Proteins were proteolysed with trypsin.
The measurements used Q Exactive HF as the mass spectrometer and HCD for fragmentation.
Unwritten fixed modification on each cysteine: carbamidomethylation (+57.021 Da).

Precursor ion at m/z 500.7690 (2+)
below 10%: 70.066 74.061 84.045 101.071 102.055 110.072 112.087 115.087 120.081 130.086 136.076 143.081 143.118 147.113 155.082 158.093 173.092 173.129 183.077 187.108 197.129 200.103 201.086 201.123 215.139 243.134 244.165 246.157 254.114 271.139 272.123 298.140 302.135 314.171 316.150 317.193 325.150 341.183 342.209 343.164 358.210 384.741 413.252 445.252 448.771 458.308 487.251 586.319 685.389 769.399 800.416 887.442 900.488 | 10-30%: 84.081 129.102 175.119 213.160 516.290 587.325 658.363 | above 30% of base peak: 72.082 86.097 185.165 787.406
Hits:
  ISDVVENPK (confidence 0.99)
Mods: none; Formula: C43H73N11O16; Theoretical neutral mass: 999.5237 Da; Error: -0.2 ppm; Intensity explained: 48%; Backbone bonds with an ion: 8 of 8; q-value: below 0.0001; Precursor neutral mass: 999.523 Da; Order not fixed by the main ion series: none
Labelled peaks:
147.113,y1
244.165,y2
358.210,y3
487.251,y4
586.319,y5
685.389,y6
800.416,y7
887.442,y8
201.123,b2
316.150,b3
129.102,y1-H2O
130.086,y1-NH3
341.183,y3-NH3
298.140,b3-H2O
173.129,a2
302.135,internal SDV
314.171,internal DVV
325.150,internal VEN-H2O
343.164,internal VEN
70.066,Imm-P
72.082,Imm-V
84.045,Imm-E-H2O
84.081,Imm-K-NH3
86.097,Imm-L/I
102.055,Imm-E